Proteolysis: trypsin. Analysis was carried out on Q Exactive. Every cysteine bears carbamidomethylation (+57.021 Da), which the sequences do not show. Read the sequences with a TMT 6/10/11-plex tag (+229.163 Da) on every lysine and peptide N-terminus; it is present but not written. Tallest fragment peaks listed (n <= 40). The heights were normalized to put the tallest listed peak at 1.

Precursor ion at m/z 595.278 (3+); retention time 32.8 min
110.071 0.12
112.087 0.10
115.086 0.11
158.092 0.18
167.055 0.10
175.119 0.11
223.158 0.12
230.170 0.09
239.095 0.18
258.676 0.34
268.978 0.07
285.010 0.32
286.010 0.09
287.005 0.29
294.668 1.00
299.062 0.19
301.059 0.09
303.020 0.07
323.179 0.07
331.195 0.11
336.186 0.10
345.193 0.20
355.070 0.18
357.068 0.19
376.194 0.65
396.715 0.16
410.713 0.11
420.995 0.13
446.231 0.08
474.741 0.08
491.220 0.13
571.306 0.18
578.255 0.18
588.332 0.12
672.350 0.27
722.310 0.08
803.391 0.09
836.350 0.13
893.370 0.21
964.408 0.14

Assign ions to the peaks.
175.12 (y(1) +R), 376.19 (y(4) +GSG), 491.22 (y(5) +D), 578.26 (y(6) +S), 722.31 (y(8) +GS), 836.35 (y(10) +GG), 893.37 (y(11) +G), 964.41 (y(12) +A), 588.33 (b(3) +RSD), 294.67 (b(3)++), 345.19 (b(4)++ +T), 410.71 (b(5)++ +M), 446.23 (b(6)++ +A), 474.74 (b(7)++ +G), 158.09 (y(1)-NH3), 571.31 (b(3)-NH3), 672.35 (b(4)-NH3), 336.19 (b(4)-H2O++), 803.39 (b(5)-NH3), 112.09 (immonium R-NH3), 230.17 (cleaved tag)

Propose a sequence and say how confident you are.
RSDTMAGGGGSSDGSGR
Chance of being right: 0.99

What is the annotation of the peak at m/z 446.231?
m/z: 446.231 | Ion: b(6)++ | Description: the first 6 residues (RSDTMA), charge 2+

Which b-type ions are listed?
b3, b4, b5, b6 and b7.